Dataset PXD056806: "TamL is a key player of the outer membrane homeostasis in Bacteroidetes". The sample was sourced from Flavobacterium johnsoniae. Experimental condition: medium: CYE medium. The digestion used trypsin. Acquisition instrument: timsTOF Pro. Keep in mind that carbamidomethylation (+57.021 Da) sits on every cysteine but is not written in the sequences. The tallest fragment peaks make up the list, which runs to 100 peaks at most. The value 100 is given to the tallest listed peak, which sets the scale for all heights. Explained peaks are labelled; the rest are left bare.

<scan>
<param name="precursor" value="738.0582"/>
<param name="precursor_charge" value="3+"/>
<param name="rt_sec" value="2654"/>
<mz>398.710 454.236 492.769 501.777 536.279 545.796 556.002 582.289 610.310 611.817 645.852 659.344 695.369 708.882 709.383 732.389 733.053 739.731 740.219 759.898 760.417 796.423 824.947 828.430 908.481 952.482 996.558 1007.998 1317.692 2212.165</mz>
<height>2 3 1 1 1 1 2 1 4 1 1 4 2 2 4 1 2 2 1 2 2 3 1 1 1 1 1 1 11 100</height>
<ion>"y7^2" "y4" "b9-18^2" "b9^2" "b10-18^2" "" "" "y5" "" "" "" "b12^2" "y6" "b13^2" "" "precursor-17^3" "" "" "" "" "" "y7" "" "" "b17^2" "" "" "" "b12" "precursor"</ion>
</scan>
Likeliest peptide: KGVERPYTASEVVTLQGSYK (prob. 90%)
Modifications: none
Formula: C98H158N26O32
Precursor mass error: -0.4 ppm
Share of listed intensity explained: 82%
Bonds covered: 7 of 19
Protein: Isocitrate lyase (Fjoh_1739, A5FJ46)
Position in protein: 22-41
Species: Flavobacterium johnsoniae
Order taken from the database: K1-A9, S10-V12, S18-K20